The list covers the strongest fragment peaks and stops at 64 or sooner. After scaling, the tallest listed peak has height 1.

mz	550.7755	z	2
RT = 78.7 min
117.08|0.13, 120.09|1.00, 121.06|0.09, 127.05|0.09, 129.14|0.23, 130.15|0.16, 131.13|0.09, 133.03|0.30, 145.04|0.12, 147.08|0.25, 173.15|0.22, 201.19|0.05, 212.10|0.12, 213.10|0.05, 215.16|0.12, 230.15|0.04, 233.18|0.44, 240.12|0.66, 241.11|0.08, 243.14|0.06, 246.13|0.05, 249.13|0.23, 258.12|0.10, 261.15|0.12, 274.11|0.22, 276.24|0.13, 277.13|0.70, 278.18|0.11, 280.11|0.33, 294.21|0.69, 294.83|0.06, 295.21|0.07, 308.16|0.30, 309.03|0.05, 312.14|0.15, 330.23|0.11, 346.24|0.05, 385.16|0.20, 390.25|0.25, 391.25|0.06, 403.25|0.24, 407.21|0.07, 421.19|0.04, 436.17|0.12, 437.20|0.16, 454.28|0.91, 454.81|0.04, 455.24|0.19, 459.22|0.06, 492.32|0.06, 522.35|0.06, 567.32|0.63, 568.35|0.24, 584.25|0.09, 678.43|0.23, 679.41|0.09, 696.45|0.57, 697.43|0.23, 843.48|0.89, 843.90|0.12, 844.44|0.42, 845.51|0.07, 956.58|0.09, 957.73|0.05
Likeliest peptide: GSLFEIC(+57.02)FK
Estimated confidence: 99%
Could also be: -
Share of listed intensity explained: 53%
Cleavages seen: 8 of 8
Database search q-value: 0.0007
Precursor neutral mass: 1099.536 Da
Residues whose order the peaks leave open: none
Peaks accounted for: a2+ = 117.08; Imm-F = 120.09; b2-H2O+ = 127.05; y1-H2O+ = 129.14; b2+ = 145.04; y1+ = 147.08; a3+ = 230.15; b3-H2O+ = 240.12; b3+ = 258.12; y2-H2O+ = 276.24; y2+ = 294.21; y3-H2O+ = 436.17; y3-NH3+ = 437.20; y3+ = 454.28; y8++ = 522.35; y4+ = 567.32; y4+ isotope = 568.35; y5+ = 696.45; y5+ isotope = 697.43; y6+ = 843.48; y7+ = 956.58; y7+ isotope = 957.73

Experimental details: The sample was digested using trypsin. The peptide ions were fragmented by HCD. Fragment masses are of low resolution, good to about 0.5 m/z.